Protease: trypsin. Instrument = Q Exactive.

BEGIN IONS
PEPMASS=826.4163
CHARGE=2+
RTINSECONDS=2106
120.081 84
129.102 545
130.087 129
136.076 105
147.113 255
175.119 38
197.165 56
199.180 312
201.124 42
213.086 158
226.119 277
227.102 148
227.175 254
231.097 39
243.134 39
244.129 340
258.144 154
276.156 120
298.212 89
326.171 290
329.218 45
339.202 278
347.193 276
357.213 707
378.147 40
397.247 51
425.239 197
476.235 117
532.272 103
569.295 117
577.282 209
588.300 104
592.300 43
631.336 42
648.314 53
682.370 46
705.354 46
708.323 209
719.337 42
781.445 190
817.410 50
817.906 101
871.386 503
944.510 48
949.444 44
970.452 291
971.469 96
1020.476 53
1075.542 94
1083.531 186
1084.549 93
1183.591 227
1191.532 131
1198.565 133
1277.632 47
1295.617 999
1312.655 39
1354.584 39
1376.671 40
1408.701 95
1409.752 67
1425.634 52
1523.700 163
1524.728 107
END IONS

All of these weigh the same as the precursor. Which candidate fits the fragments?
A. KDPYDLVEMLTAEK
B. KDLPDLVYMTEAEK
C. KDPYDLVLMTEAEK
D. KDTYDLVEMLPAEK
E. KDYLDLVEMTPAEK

B; KDLPDLVYMTEAEK.

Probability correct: 99%
Fragment assignments: y1 147.113, y2 276.156, y3 347.193, y4 476.235, y5 577.282, y6 708.323, y7 871.386, y8 970.452, y9 1083.531, y10 1198.565, y11 1295.617, y11^2 648.314, y12 1408.701, b2 244.129, b3 357.213, b5 569.295, b6 682.370, b7 781.445, b8 944.510, b9 1075.542, b12 1376.671, y1-H2O 129.102, y1-NH3 130.087, y2-H2O 258.144, b2-H2O 226.119, b2-NH3 227.102, b3-H2O 339.202, a3 329.218, prec-H2O^2 817.410, prec-NH3^2 817.906, internal-PD 213.086, internal-TE 231.097, internal-DLP 326.171, internal-PDLV 425.239, internal-PDLVY 588.300, internal-PDLVYM 719.337, immonium Y 136.076